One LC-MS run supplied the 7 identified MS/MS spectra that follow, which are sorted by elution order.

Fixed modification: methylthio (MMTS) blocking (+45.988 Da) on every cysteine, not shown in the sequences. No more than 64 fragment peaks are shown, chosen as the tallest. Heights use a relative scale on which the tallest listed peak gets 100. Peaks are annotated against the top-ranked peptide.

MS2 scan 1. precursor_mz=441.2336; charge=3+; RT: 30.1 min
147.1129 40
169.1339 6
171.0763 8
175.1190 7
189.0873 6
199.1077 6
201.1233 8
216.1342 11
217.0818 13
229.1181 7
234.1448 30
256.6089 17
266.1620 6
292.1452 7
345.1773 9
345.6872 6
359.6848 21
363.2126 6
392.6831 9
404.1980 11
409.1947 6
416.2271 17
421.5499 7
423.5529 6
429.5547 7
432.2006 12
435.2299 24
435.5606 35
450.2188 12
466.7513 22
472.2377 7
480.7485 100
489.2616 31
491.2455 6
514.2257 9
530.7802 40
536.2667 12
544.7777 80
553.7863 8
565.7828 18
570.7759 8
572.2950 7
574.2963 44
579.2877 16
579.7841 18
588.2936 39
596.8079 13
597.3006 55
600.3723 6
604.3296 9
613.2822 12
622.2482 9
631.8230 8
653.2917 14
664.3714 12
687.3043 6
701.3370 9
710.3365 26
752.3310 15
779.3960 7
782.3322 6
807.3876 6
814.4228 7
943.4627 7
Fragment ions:
mz,ion
147.11,y1 +K
234.14,y2 +S
491.25,y4 +EQ
604.33,y5 +L
359.68,b5^2
416.23,b6^2 +L
480.75,b7^2 +E
544.78,b8^2 +Q
588.29,b9^2 +S
216.13,y2-H2O
345.18,y3-NH3
574.30,y9-H2O^2
572.30,b4-NH3
701.34,b5-NH3
814.42,b6-NH3
943.46,b7-NH3
472.24,b7-NH3^2
536.27,b8-NH3^2
579.29,b9-H2O^2
579.78,b9-NH3^2
435.23,precursor-H2O^3
435.56,precursor-NH3^3
Putative IDs: {"RFREELEQSK": 0.99}
Mods: none
Formula: C56H92N18O19
Monoisotopic mass: 1320.6786 Da
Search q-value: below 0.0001
Taxon: Mus musculus
Order not shown by the fragments: R1-E5
Looks chimeric with: KHCVPPYSESK, 3+, precursor 440.87. Ions: b2 266.16, y4 450.22, b4 514.23, y5 613.28, y6 710.34, y7 807.39

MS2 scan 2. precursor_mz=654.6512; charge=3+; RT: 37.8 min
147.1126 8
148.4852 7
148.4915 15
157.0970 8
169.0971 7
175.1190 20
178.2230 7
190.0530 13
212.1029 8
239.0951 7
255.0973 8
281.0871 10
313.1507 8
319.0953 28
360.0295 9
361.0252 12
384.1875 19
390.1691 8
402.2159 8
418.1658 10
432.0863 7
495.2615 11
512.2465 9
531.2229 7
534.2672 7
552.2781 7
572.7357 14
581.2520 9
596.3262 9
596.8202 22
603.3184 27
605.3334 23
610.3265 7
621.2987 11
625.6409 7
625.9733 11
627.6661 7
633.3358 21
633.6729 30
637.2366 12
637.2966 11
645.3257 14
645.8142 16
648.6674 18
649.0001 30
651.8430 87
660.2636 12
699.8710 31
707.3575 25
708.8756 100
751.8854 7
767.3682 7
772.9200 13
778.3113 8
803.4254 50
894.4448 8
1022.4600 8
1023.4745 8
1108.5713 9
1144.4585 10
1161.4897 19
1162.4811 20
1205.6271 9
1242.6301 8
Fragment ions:
mz,ion
147.11,y1 +K
803.43,y9
402.22,y9^2
1108.57,y12 +PAH
1205.63,y13 +P
603.32,y13^2
651.84,y14^2 +P
751.89,y16^2 +AE
625.64,y19^3 +PM(+15.99)Q
531.22,b5
660.26,b6 +E
1022.46,b10
707.36,y15-H2O^2
157.10,a2
625.97,y19^3 13C
Putative IDs: {"SPM(+15.99)QAEPPPAHPAAAASTSK": 0.90}
Mods: oxidation on M3
Formula: C83H132N24O29S
Monoisotopic mass: 1960.9313 Da
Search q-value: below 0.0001
Taxon: Mus musculus
Order not shown by the fragments: P2-Q4, P9-A10, P12-S19

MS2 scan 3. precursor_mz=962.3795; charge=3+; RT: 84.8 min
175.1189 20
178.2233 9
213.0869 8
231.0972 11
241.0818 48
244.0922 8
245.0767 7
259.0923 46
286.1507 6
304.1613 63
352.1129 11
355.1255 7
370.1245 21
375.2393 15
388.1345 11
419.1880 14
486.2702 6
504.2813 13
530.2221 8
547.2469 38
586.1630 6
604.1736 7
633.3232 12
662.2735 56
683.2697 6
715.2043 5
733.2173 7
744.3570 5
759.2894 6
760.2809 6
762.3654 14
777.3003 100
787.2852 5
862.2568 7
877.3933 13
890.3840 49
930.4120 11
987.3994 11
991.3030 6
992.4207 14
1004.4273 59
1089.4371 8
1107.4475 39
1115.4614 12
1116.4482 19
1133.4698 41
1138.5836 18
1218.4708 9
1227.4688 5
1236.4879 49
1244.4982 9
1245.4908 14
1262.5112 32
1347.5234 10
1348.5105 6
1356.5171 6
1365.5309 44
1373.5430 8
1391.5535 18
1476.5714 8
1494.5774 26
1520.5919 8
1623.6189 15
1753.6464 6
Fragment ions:
mz,ion
175.12,y1 +R
304.16,y2 +E
419.19,y3 +D
547.25,y4 +Q
662.27,y5 +D
777.30,y6 +D
890.38,y7 +L
1004.43,y8 +N
1133.47,y9 +E
1262.51,y10 +E
1391.55,y11 +E
1520.59,y12 +E
375.24,b3 +KFV
504.28,b4 +E
633.32,b5 +E
762.37,b6 +E
877.39,b7 +D
992.42,b8 +D
1107.45,b9 +D
1236.49,b10 +E
1365.53,b11 +E
683.27,b11^2
1494.58,b12 +E
1623.62,b13 +E
286.15,y2-H2O
530.22,y4-NH3
759.29,y6-H2O
760.28,y6-NH3
987.40,y8-NH3
1115.46,y9-H2O
1116.45,y9-NH3
1244.50,y10-H2O
1245.49,y10-NH3
1373.54,y11-H2O
486.27,b4-H2O
744.36,b6-H2O
1089.44,b9-H2O
1218.47,b10-H2O
1347.52,b11-H2O
1348.51,b11-NH3
1476.57,b12-H2O
231.10,internal-EE-CO
241.08,internal-EE-H2O
244.09,internal-EN
245.08,internal-ED
259.09,internal-EE
370.12,internal-EEE-H2O
388.13,internal-EEE
Putative IDs: {"KFVEEEDDDEEEEEENLDDQDER": 0.99}
Mods: none
Formula: C115H169N29O58
Monoisotopic mass: 2884.1166 Da
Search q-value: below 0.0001
Taxon: Mus musculus
Order not shown by the fragments: K1-V3

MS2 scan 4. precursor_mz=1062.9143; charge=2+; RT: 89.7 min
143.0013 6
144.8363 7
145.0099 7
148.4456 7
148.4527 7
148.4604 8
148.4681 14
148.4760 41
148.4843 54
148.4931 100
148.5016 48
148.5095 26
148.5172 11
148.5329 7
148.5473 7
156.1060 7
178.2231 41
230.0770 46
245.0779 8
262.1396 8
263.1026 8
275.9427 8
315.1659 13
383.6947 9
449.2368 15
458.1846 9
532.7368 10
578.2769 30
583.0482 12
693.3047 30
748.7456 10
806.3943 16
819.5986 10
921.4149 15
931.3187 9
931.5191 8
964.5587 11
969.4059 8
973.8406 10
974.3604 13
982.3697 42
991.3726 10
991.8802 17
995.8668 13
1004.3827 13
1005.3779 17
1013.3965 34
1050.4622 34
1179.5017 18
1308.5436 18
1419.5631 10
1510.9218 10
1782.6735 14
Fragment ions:
mz,ion
449.24,y5
578.28,y6 +E
693.30,y7 +D
806.39,y8 +L
921.41,y9 +D
1050.46,y10 +E
1179.50,y11 +E
1308.54,y12 +E
1782.67,y16
230.08,b3 +DGG
458.18,b5 +LD
1419.56,y13-H2O
Putative IDs: {"DGGLDDDEEEEDLDEGSGTK": 0.99}
Mods: none
Formula: C82H125N21O45
Monoisotopic mass: 2123.8138 Da
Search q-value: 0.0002
Taxon: Mus musculus
Order not shown by the fragments: D1-G3, D6-E8, G16-K20

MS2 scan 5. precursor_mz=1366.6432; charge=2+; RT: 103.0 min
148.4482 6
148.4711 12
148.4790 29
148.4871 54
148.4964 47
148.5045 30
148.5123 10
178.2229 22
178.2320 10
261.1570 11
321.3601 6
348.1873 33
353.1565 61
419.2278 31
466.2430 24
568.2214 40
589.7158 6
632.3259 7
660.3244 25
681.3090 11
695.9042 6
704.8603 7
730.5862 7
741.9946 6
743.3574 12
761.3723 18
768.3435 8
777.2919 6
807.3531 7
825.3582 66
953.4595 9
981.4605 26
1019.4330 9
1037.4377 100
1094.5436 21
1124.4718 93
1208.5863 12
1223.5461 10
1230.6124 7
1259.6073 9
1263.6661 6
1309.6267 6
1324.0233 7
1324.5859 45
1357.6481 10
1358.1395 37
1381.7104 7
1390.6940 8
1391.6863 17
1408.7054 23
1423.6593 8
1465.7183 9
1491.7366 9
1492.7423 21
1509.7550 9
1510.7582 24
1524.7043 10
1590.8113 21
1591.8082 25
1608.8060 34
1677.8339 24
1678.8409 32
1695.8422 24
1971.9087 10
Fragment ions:
mz,ion
261.16,y3 +GGK
348.19,y4 +S
419.23,y5 +A
568.22,y6 +C
681.31,y7 +L
768.34,y8 +S
825.36,y9 +G
1037.44,y11 +PD
1124.47,y12 +S
1223.55,y13 +V
1324.59,y14 +T
1423.66,y15 +V
1524.70,y16 +T
1971.91,y20
353.16,b3 +TNH
466.24,b4 +I
660.32,b6 +GH
761.37,b7 +T
981.46,b9 +GY
1094.54,b10 +L
1208.59,b11 +N
1309.63,b12 +T
1408.71,b13 +V
704.86,b13^2
1509.76,b14 +T
1608.81,b15 +V
1695.84,b16 +S
807.35,y9-H2O
1019.43,y11-H2O
743.36,b7-H2O
1390.69,b13-H2O
1391.69,b13-NH3
1491.74,b14-H2O
1492.74,b14-NH3
1590.81,b15-H2O
1591.81,b15-NH3
1677.83,b16-H2O
1678.84,b16-NH3
632.33,a6
953.46,a9
1357.65,precursor-H2O^2
1358.14,precursor-NH3^2
Putative IDs: {"TNHIGHTGYLNTVTVSPDGSLCASGGK": 0.99}
Mods: only the fixed ones
Formula: C114H182N34O40S2
Monoisotopic mass: 2731.2694 Da
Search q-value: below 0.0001
Taxon: Mus musculus
Order not shown by the fragments: T1-H3, G5-H6, G8-Y9, P17-D18, G25-K27

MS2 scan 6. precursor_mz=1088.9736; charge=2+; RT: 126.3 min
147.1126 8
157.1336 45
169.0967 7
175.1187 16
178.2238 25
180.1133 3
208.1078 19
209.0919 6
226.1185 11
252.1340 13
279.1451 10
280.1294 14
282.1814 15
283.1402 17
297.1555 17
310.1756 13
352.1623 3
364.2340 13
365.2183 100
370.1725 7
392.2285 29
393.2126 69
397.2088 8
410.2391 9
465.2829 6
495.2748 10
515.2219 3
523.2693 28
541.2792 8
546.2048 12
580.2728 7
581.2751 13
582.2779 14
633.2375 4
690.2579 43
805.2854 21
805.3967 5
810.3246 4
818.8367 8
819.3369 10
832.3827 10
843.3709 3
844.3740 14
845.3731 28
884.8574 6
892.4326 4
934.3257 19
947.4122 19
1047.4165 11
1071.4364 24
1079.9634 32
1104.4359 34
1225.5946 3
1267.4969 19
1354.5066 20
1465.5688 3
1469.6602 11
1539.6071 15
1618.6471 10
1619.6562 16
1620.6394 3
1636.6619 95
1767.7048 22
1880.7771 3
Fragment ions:
mz,ion
147.11,y1 +K
310.18,y2 +Y
397.21,y3 +S
546.20,y4 +C
633.24,y5 +S
690.26,y6 +G
805.29,y7 +D
934.33,y8 +E
1047.42,y9 +L
1104.44,y10 +G
1267.50,y11 +Y
1539.61,y14 +GQS
1636.66,y15 +P
818.84,y15^2
1767.70,y16 +M
1880.78,y17 +I
226.12,b2 +QP
297.16,b3 +A
410.24,b4 +I
541.28,b5 +M
1465.57,y13-NH3
1618.65,y15-H2O
810.32,y15-NH3^2
208.11,b2-H2O
209.09,b2-NH3
279.15,b3-H2O
280.13,b3-NH3
392.23,b4-H2O
393.21,b4-NH3
523.27,b5-H2O
805.40,b8-H2O
892.43,b9-H2O
1225.59,b12-H2O
1469.66,b14-H2O
1079.96,precursor-H2O^2
169.10,internal-PA
282.18,internal-PAI
283.14,internal-PGQ
370.17,internal-PGQS
819.34,y15^2 13C
1619.66,y15-H2O 13C
Putative IDs: {"QPAIMPGQSYGLEDGSCSYK": 0.99}
Mods: only the fixed ones
Formula: C92H141N23O32S3
Monoisotopic mass: 2175.9275 Da
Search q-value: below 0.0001
Taxon: Mus musculus
Order not shown by the fragments: Q1-P2, G7-S9

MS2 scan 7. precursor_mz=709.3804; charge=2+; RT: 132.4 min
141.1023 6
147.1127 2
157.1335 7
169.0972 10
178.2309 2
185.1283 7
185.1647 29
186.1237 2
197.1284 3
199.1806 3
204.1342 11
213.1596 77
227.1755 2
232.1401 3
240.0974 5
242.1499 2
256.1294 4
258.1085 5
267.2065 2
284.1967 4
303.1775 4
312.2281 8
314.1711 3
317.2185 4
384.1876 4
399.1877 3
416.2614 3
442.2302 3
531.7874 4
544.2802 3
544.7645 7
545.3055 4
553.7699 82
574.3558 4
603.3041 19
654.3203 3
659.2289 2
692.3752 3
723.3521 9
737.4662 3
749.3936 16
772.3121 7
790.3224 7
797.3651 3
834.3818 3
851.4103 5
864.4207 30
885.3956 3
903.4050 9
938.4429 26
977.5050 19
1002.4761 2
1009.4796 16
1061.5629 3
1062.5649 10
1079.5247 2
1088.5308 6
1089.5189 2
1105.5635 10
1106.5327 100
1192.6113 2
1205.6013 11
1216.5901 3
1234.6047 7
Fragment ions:
mz,ion
147.11,y1 +K
204.13,y2 +G
317.22,y3 +I
574.36,y6 +GSL
723.35,y7 +C
851.41,y8 +Q
938.44,y9 +S
1009.48,y10 +A
1106.53,y11 +P
553.77,y11^2
1205.60,y12 +V
603.30,y12^2
213.16,b2 +LV
312.23,b3 +V
186.12,y2-H2O
834.38,y8-NH3
1088.53,y11-H2O
544.76,y11-H2O^2
185.16,a2
141.10,internal-PA-CO
169.10,internal-PA
197.13,internal-VP
199.18,internal-LI-CO
227.18,internal-LI
256.13,internal-PAS
284.20,internal-LIG
384.19,internal-PASQ
Putative IDs: {"LVVPASQCGSLIGK": 0.99}
Mods: only the fixed ones
Formula: C61H108N16O18S2
Monoisotopic mass: 1416.7469 Da
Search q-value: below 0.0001
Order not shown by the fragments: L1-V2, G9-L11

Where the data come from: organism=Mus musculus. Anti-FLAG M2 co-immunoprecipitation from nuclear extracts of Tbl1x-3xFlag trophoblast stem cells; on-bead trypsin/LysC digestion; nano RSLC coupled to Orbitrap Fusion Lumos or Q Exactive HF. Recorded for this sample: strain: TSGFP trophoblast stem cell line; material: trophoblast stem cells; genotype: Tbl1x-3xFlag overexpression; treatment: PD0325901; dose: 3 µM; extract: anti-FLAG co-immunoprecipitation of nuclear extract, on-bead digest; method: Orbitrap Fusion Lumos. The proteins were cleaved with trypsin. Fragmented using HCD.